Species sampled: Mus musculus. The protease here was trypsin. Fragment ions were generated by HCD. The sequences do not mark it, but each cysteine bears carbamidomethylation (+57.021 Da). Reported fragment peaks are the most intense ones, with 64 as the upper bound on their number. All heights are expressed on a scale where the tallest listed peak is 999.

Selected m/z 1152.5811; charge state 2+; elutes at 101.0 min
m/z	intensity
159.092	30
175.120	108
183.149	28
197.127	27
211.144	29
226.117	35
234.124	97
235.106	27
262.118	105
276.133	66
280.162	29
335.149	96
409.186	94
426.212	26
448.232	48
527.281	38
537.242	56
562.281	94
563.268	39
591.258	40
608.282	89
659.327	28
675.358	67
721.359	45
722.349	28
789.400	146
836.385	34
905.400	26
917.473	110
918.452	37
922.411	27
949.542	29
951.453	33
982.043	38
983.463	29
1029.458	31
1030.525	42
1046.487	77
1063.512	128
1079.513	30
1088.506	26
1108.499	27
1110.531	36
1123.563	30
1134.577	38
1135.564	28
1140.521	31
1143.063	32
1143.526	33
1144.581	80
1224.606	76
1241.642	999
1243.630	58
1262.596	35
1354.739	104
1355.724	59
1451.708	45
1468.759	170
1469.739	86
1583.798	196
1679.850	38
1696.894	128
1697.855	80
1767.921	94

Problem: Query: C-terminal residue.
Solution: Arginine (R)

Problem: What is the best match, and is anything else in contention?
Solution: NFFQALDNLPNLQNLNICR (confidence 0.99)

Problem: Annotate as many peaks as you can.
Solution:
- y10, 1241.642
- y13, 1583.798
- y12, 1468.759
- y6, 789.400
- b9, 1063.512
- y14, 1696.894
- y7, 917.473
- y1, 175.120
- b2, 262.118
- y11, 1354.739
- a2, 234.124
- y2, 335.149
- y4, 562.281
- b3, 409.186
- y15, 1767.921
- b5, 608.282
- y9, 1144.581
- b9-NH3, 1046.487
- y10-NH3, 1224.606
- y5, 675.358
- int(FQ), 276.133
- b4, 537.242
- y3, 448.232
- b6, 721.359
- b5-NH3, 591.258
- y14-NH3, 1679.850
- b7, 836.385
- b10-NH3, 1143.526
- int(LP), 211.144
- int(LP-CO), 183.149